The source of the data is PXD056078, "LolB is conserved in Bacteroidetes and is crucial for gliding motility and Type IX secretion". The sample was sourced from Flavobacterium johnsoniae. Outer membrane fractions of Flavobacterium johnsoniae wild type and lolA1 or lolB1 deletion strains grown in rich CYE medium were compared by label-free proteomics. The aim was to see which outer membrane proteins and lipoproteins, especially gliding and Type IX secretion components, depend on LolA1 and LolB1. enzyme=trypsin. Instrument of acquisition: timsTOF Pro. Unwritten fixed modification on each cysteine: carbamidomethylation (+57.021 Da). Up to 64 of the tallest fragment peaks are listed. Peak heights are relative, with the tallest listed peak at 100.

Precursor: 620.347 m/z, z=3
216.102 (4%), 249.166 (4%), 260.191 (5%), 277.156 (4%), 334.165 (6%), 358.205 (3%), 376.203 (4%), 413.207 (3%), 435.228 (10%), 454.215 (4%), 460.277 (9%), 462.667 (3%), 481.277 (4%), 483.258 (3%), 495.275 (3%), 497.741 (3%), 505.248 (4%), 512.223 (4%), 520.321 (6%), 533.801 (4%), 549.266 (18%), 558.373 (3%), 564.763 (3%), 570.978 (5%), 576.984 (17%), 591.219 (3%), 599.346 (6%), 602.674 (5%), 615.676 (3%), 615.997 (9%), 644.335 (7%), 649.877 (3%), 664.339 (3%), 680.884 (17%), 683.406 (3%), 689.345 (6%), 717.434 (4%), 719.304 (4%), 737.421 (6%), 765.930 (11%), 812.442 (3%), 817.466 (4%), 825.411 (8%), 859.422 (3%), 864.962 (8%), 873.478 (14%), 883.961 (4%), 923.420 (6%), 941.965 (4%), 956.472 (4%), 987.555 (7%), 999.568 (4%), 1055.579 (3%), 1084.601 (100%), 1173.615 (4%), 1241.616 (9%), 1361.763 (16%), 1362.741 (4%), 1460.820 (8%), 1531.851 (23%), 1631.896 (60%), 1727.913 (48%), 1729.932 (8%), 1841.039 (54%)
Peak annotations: 277.156 = internal IY, 460.277 = y4, 481.277 = b5-H2O, 533.801 = y10-H2O++, 599.346 = y11++, 644.335 = b6-H2O, 680.884 = y12++, 689.345 = y6, 737.421 = y13++, 765.930 = y14++, 864.962 = y16-NH3++, 873.478 = y16++, 987.555 = y9, 1084.601 = y10, 1631.896 = y15
Assignment: INTGIYIPGLKNDAELK
Match probability: 99%
Modifications: none
Monoisotopic mass: 1858.0200 Da
Cleavages seen: 10 of 16
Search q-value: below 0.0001
Source protein: Hypothetical lipoprotein (Fjoh_2036, A5FIA1)
Protein positions: 306-322
Taxon: Flavobacterium johnsoniae
Measured neutral mass: 1858.019 Da